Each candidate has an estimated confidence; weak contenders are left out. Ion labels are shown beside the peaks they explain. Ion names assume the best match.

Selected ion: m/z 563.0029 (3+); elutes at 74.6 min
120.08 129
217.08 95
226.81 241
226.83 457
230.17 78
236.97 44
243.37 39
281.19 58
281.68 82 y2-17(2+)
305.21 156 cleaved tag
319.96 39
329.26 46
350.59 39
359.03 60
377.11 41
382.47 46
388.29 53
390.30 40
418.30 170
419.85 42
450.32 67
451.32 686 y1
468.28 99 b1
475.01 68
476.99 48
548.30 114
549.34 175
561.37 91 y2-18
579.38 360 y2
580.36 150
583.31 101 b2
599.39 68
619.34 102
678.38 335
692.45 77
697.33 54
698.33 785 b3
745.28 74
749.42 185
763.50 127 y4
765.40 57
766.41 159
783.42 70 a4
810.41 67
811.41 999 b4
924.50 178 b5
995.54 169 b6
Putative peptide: (+304.21)-YDDLIAIQK(+304.21)
Probability correct: 99%
Lower-ranked matches: none
Modifications: a TMTpro tag on the N-terminus and a TMTpro tag on K9; Explained intensity: 53%; Cleavages seen: 8 of 8; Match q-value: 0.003; Measured neutral mass: 1685.987 Da

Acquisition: Enzyme used for proteolysis: trypsin. Measured on Orbitrap Fusion Lumos.